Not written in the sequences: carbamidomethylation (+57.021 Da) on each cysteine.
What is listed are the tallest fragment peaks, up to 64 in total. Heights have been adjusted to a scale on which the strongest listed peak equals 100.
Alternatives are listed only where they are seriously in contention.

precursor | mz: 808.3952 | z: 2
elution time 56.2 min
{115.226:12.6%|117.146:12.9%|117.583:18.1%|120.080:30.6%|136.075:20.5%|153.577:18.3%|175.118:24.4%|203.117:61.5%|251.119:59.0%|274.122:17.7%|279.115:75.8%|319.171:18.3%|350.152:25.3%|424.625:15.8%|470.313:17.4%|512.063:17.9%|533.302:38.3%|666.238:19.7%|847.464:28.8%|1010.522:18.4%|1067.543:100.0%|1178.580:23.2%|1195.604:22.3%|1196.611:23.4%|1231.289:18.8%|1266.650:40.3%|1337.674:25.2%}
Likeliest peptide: FMAAQGYNTVTLGSR 99%
Calculated mass: 1614.7824 Da
Mass error: -4.1 ppm
Matched intensity: 74%
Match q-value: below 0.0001
Taxon: Nitrospira moscoviensis
Assignments: 120.080 Imm-F, 136.075 Imm-Y, 175.118 y1, 251.119 a2, 274.122 internal MAA, 279.115 b2, 319.171 y3, 350.152 b3, 533.302 y5, 847.464 y8, 1010.522 y9, 1067.543 y10, 1178.580 y11-NH3, 1195.604 y11, 1196.611 y11 isotope, 1266.650 y12, 1337.674 y13

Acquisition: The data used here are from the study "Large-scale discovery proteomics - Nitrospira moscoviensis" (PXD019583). Sample organism: Nitrospira moscoviensis. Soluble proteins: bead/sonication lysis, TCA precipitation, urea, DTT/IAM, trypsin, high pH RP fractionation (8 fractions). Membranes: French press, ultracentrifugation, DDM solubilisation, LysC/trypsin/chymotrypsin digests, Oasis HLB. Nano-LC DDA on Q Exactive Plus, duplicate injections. The sample: run type: fraction series; strain: M-1; genome: NZ_CP011801.1; material: cells; medium: NOB mineral salts medium with nitrite; setting: membrane bioreactor, steady state; extract: soluble protein fraction, high pH reversed-phase fractionated; fraction: high pH fraction 8. Digest: trypsin.